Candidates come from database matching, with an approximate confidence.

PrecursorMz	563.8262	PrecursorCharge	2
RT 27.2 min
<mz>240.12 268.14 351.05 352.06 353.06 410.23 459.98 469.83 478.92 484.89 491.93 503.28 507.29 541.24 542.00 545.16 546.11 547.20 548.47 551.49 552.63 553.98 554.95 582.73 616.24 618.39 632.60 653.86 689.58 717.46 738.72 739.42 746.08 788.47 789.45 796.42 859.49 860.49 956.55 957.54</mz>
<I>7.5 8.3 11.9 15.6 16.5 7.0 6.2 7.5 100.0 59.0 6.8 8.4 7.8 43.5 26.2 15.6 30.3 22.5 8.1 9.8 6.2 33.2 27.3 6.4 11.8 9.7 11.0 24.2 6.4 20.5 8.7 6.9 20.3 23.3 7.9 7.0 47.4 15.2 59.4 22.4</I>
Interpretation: (cam)-LPAATIDQLK (70%)
Neutral mass: 1125.638 Da
Fragment assignments: 240.12 [a2], 268.14 [b2], 410.23 [b4], 469.83 [y9-H2O(2+)], 478.92 [y9(2+)], 503.28 [y4], 616.24 [y5], 717.46 [y6], 739.42 [b7], 788.47 [y7], 789.45 [y7 13C], 859.49 [y8], 860.49 [y8 13C], 956.55 [y9], 957.54 [y9 13C]

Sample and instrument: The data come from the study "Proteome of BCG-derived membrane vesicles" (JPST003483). This sample is of Mycobacterium tuberculosis variant bovis BCG origin. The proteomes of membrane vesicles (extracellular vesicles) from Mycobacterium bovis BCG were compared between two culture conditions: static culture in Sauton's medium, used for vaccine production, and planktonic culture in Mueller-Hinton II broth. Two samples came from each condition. Sample conditions: strain: BCG; material: membrane vesicles; extract: SDS-PAGE in-gel tryptic digest. Digestion: trypsin. Instrument = LTQ Orbitrap Velos Pro. Expect fragment mass errors of up to 0.5 m/z.